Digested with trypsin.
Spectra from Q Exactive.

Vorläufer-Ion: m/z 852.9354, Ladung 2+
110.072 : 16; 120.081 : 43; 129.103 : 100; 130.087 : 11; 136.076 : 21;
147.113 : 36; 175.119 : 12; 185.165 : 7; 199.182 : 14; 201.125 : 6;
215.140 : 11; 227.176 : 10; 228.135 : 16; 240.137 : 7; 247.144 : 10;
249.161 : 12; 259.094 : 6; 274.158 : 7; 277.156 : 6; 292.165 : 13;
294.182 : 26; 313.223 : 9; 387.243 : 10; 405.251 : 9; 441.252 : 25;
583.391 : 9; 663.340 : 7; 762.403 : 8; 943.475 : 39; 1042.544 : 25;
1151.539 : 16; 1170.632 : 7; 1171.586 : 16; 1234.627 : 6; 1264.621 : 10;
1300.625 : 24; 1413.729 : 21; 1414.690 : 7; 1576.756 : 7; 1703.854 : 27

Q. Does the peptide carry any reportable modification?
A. The answer is no.

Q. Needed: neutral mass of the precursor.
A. The value is 1703.856 Da, the product of (m/z − 1.00728) and 2.

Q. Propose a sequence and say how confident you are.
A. KYIEEVGSMNIFFK (very high, 99%)

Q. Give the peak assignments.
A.
F immonium: 120.081
y1-H2O: 129.103
y1-NH3: 130.087
Y immonium: 136.076
y1: 147.113
internal NI: 228.135
internal EE: 259.094
b2-H2O: 274.158
y2-NH3: 277.156
b2: 292.165
y2: 294.182
b3-H2O: 387.243
b3: 405.251
y3: 441.252
b5: 663.340
b6: 762.403
y8: 943.475
y9: 1042.544
b10: 1151.539
y10: 1171.586
b11: 1264.621
y11: 1300.625
y12: 1413.729
y13: 1576.756